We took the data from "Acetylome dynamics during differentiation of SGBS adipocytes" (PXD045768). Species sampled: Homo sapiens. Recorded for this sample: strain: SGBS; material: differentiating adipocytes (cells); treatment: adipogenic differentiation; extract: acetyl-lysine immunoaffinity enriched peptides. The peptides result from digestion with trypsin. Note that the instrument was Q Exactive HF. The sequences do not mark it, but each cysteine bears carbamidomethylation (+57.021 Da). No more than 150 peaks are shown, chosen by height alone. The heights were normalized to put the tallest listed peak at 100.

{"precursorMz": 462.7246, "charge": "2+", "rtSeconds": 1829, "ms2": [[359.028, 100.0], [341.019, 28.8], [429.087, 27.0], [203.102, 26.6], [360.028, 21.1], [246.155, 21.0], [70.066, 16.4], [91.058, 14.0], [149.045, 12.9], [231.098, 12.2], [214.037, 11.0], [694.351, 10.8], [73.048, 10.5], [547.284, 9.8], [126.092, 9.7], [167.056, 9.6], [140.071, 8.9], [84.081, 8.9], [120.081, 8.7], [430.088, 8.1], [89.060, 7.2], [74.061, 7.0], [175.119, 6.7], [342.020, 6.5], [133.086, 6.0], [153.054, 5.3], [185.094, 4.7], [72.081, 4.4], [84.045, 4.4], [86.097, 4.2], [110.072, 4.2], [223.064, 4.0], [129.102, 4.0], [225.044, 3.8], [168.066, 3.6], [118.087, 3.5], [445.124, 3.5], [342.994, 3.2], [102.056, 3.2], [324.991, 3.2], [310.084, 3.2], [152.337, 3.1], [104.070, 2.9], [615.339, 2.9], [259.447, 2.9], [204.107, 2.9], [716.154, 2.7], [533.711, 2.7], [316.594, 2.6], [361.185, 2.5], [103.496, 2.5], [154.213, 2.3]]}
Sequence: TEFSVDAR, probability 0.98
Calculated mass: 923.4349 Da | Share of listed intensity explained: 24% | Backbone bonds with an ion: 5 of 7 | Protein match: Filamin-A (FLNA, P21333) | Peptide ends: one end was not made by the enzyme
Peak labels: 203.102 -> a2; 246.155 -> y2; 231.098 -> b2; 694.351 -> y6; 547.284 -> y5; 120.081 -> F immonium; 74.061 -> a1; 175.119 -> y1; 72.081 -> V immonium; 84.045 -> E-18 immonium; 102.056 -> E immonium; 204.107 -> a2 iso1; 361.185 -> y3